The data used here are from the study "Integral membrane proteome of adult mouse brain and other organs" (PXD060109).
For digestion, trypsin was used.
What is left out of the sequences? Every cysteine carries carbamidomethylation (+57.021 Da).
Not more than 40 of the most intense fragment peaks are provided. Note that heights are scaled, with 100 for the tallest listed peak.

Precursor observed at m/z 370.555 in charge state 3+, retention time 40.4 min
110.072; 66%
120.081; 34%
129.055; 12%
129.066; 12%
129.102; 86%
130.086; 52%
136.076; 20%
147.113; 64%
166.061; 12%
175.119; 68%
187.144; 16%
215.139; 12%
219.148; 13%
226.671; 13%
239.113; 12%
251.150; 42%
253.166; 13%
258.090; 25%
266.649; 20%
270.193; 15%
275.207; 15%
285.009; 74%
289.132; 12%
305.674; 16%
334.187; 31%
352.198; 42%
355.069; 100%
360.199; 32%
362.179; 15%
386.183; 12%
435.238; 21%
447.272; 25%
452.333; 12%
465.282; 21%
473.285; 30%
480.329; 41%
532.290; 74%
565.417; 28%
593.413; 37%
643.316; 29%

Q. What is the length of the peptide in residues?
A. It has 9 residues.

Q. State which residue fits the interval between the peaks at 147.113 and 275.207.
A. A residue mass of 128.095, that of lysine (K), matches the observed gap of 128.094.

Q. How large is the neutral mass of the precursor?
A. That works out to 1108.643 Da: (m/z − 1.00728) × 3.

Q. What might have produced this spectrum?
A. LHTLIPCKK 0.99

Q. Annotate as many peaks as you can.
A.
110.072: imm H
129.102: y(1)-18
130.086: y(1)-17
147.113: y(1)
251.150: b(2)
266.649: y(4)(2+)
275.207: y(2)
334.187: b(3)-18
352.198: b(3)
386.183: internal PCK
435.238: y(3)
447.272: b(4)-18
465.282: b(4)
532.290: y(4)

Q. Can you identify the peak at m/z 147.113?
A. At m/z 147.113 the ion is y(1), which denotes the last residue (K), charge 1+.

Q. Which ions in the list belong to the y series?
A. y1, y2, y3 and y4.

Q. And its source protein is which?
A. Mitofusin-1 (Mfn1, Q811U4), residues 492 to 500.